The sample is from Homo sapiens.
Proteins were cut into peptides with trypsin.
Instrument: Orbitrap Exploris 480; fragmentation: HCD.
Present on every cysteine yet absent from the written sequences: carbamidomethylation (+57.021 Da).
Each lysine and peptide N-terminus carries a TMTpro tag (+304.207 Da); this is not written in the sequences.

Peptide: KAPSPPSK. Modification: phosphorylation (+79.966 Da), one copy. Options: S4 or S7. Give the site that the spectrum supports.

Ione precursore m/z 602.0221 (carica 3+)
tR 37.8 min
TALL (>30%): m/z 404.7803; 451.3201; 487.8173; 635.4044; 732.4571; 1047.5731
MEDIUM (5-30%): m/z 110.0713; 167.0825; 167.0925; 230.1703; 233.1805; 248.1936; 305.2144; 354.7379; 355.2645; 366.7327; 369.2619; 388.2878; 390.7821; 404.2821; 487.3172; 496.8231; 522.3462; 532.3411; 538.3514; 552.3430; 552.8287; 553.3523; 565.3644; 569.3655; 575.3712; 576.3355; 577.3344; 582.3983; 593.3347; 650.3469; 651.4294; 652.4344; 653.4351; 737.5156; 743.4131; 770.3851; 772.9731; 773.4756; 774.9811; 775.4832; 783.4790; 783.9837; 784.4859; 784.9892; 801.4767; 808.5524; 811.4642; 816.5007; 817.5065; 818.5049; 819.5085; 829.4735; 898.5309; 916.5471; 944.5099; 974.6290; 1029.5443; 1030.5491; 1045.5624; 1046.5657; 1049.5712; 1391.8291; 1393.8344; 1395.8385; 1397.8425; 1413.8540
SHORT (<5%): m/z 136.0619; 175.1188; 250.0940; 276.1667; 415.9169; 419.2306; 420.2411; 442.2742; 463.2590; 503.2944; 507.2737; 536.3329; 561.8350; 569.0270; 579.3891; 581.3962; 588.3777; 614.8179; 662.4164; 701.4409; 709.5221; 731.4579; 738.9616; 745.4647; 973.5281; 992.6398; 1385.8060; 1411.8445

The answer is S4, corresponding to KAPS[Phospho]PPSK. ion(s): y2 at 538.3514, y3 at 635.4044 and y4 at 732.4571 | fits: S4 | does not fit: S7.

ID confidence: 0.99
Ion assignments: 451.3201 -> y1; 538.3514 -> y2; 635.4044 -> y3; 732.4571 -> y4; 366.7327 -> y4++; 737.5156 -> b1; 369.2619 -> b1++; 808.5524 -> b2; 404.7803 -> b2++; 801.4767 -> y5-H3PO4; 898.5309 -> y6-H3PO4; 974.6290 -> b4-H3PO4; 487.8173 -> b4-H3PO4++; 709.5221 -> a1; 569.3655 -> precursor-H3PO4+++; 305.2144 -> intact tag